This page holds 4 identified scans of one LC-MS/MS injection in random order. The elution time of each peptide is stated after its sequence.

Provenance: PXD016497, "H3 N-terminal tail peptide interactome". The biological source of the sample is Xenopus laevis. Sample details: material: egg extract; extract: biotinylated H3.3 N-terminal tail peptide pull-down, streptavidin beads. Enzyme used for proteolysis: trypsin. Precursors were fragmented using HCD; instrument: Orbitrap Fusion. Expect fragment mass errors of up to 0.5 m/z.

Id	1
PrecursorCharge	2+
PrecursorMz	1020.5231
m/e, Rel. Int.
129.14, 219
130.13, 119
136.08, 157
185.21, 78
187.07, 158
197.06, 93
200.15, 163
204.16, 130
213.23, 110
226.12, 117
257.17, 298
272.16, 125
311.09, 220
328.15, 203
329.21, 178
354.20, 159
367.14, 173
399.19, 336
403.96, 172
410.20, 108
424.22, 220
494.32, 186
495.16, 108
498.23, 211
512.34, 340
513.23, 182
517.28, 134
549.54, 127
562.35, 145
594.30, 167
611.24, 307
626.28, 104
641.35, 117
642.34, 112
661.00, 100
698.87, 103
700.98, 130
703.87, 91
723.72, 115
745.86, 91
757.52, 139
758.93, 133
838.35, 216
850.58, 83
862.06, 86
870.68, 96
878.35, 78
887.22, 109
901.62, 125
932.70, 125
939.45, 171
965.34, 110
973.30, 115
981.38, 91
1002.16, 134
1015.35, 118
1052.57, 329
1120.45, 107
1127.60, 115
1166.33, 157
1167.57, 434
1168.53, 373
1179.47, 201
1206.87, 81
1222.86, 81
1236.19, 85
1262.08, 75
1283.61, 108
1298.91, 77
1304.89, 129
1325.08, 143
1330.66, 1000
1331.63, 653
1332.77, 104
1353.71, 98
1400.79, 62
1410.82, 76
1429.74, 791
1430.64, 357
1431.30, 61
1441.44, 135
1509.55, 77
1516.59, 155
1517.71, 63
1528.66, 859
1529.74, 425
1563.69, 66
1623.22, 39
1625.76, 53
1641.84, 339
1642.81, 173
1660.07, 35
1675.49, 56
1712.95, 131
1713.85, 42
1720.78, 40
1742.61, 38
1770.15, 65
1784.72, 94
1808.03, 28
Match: GAQAAIVVYDITNTETFAR, confident
Marked peaks: 129.14 b2 | 136.08 immonium Y | 257.17 b3 | 311.09 b4-NH3 | 328.15 b4 | 399.19 b5 | 494.32 y4 or b6-H2O | 512.34 b6 | 594.30 b7-NH3 | 611.24 b7 | 838.35 y7 | 939.45 y8 | 1052.57 y9 | 1167.57 y10 | 1168.53 y10 13C | 1330.66 y11 | 1331.63 y11 13C | 1400.79 b14-NH3 | 1429.74 y12 | 1430.64 y12 13C | 1528.66 y13 | 1529.74 y13 13C | 1641.84 y14 | 1642.81 y14 13C | 1712.95 y15 | 1713.85 y15 13C
Retention time: 81.5 min

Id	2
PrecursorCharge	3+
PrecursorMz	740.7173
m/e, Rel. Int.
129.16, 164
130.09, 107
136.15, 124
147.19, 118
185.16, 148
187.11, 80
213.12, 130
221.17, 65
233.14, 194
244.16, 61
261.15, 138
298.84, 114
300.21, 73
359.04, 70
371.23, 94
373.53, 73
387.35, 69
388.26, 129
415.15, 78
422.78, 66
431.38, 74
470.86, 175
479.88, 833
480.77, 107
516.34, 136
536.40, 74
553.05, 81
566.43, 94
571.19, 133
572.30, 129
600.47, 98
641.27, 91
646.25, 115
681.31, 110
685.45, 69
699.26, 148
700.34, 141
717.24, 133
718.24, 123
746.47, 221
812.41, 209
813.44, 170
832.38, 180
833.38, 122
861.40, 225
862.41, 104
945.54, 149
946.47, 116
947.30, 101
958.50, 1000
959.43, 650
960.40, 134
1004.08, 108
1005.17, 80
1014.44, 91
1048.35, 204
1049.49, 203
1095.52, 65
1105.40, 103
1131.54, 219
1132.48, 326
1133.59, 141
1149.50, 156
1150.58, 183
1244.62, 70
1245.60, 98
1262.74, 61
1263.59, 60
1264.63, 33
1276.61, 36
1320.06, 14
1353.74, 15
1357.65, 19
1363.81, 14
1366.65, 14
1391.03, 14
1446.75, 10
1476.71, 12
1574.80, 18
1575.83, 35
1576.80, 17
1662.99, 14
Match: LFTFHADICTLPDTEKQIK, confident
Marked peaks: 129.16 y1-H2O | 147.19 y1 | 233.14 a2 | 244.16 b2-NH3 | 261.15 b2 | 359.04 b6++ | 371.23 y3-NH3 | 388.26 y3 | 431.38 y7++ | 479.88 y8++ | 516.34 y4 | 536.40 y9++ | 566.43 b10-H2O++ | 646.25 b5 | 699.26 b6-H2O | 717.24 b6 | 746.47 y6 | 832.38 b7 | 833.38 b7 13C | 861.40 y7 | 862.41 y7 13C | 945.54 b8 | 958.50 y8 | 959.43 y8 13C | 1048.35 b9 | 1131.54 b10-H2O | 1149.50 b10 | 1244.62 b11-H2O | 1262.74 b11 | 1263.59 b11 13C | 1574.80 y14 | 1575.83 b14 | 1576.80 b14 13C
Retention time: 63.2 min

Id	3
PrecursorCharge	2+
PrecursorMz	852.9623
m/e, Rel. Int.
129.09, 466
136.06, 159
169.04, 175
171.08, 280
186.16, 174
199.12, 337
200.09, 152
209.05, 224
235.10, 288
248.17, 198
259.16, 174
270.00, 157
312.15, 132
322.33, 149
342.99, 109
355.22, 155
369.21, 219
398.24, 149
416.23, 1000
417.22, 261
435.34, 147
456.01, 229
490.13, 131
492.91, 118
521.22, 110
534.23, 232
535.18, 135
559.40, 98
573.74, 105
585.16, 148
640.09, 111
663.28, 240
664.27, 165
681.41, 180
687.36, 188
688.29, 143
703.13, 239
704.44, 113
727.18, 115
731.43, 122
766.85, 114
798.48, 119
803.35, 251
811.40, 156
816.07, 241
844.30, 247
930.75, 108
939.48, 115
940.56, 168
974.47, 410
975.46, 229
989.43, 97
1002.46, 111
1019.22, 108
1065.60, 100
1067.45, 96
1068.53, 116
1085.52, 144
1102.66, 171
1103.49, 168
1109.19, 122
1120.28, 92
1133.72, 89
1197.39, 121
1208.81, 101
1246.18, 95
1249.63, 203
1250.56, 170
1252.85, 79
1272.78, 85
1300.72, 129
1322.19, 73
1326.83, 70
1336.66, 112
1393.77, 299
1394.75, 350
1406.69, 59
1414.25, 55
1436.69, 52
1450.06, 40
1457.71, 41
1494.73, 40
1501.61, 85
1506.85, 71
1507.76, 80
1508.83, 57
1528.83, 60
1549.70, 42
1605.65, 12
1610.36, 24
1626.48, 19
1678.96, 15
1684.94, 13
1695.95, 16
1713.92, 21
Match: TPIGSFQGTLSSLPATK, confident
Marked peaks: 129.09 y1-H2O | 171.08 a2 | 199.12 b2 | 248.17 y2 | 312.15 b3 | 369.21 b4 | 398.24 y4-H2O | 416.23 y4 | 417.22 y4 13C | 731.43 b7 | 798.48 y8-H2O | 974.47 y10 | 975.46 y10 13C | 1002.46 b10 | 1085.52 y11-NH3 | 1102.66 y11 | 1249.63 y12 | 1250.56 y12 13C | 1336.66 y13 | 1393.77 y14 | 1457.71 b15 | 1506.85 y15 | 1507.76 y15 13C
Retention time: 65.2 min

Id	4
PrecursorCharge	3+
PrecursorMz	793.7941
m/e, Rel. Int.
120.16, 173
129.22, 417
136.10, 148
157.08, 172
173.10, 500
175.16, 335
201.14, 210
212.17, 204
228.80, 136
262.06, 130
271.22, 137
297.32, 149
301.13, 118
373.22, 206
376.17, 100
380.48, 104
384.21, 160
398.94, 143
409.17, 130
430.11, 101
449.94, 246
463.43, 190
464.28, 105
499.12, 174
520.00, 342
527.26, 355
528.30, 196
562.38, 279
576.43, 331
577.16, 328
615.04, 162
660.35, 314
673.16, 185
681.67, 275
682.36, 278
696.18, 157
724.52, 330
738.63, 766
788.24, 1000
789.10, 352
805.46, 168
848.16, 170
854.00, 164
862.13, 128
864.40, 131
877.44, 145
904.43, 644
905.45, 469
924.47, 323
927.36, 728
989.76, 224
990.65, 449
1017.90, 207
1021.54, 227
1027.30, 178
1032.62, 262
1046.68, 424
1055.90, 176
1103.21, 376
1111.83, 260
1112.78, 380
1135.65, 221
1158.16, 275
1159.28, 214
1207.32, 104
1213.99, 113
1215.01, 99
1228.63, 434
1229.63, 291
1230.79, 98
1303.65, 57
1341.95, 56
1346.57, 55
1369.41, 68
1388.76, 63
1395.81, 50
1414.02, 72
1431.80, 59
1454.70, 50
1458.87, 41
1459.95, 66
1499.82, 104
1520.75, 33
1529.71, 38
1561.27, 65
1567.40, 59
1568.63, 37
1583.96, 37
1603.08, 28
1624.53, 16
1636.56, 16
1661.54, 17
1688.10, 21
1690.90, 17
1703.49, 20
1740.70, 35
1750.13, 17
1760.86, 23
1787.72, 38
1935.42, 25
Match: RLQELRELIPNIPFQMLLR, confident
Marked peaks: 120.16 immonium F | 129.22 a1 | 157.08 y1-H2O | 175.16 y1 | 201.14 y3++ | 271.22 y2-NH3 | 384.21 y3-NH3 | 398.94 b6++ | 463.43 b7++ | 520.00 b8++ | 527.26 b4 | 576.43 b9++ | 615.04 y10++ | 660.35 y5 | 682.36 b11++ | 738.63 b12++ | 904.43 y7 | 905.45 y7 13C | 924.47 b15++ | 927.36 y15++ | 1021.54 b8-NH3 | 1046.68 b17++ | 1055.90 y17++ | 1103.21 b18++ | 1228.63 y10 | 1229.63 y10 13C | 1454.70 y12 | 1458.87 b12-NH3 | 1583.96 y13
Retention time: 97.6 min